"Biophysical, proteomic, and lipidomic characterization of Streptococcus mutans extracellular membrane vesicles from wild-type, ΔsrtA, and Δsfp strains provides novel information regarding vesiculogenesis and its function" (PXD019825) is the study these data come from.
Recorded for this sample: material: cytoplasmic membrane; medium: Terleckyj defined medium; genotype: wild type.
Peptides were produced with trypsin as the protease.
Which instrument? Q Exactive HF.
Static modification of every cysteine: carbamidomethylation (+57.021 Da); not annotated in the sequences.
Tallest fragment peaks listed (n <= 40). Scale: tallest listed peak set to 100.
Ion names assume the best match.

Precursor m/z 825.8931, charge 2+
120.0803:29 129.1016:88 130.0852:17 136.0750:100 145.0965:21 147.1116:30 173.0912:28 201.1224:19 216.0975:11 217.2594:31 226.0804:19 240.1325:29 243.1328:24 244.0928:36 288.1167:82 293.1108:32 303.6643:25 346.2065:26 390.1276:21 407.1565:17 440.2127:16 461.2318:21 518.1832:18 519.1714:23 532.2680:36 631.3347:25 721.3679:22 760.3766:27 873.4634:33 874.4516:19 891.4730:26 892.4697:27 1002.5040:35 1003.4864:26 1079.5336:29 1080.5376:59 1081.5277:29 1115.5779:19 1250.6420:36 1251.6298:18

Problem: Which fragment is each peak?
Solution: [(136.0750, "Imm-Y"), (129.1016, "y1-H2O"), (532.2680, "y5"), (244.0928, "b2"), (1002.5040, "y9"), (873.4634, "y8"), (293.1108, "int(YE)"), (147.1116, "y1"), (760.3766, "y7"), (346.2065, "y3"), (631.3347, "y6"), (243.1328, "int(EL)"), (519.1714, "b4-NH3"), (461.2318, "y4"), (390.1276, "b3-NH3"), (1115.5779, "y10"), (226.0804, "b2-H2O"), (518.1832, "b4-H2O"), (407.1565, "b3"), (130.0852, "y1-NH3"), (216.0975, "a2")]

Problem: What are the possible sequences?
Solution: QDYELELEVADAQK 0.99
Looks chimeric with: TADIGIGMGITGTEVSK [z=2] - b2 173.0912, b3 288.1167, y7 721.3679, y9 891.4730, y11 1079.5336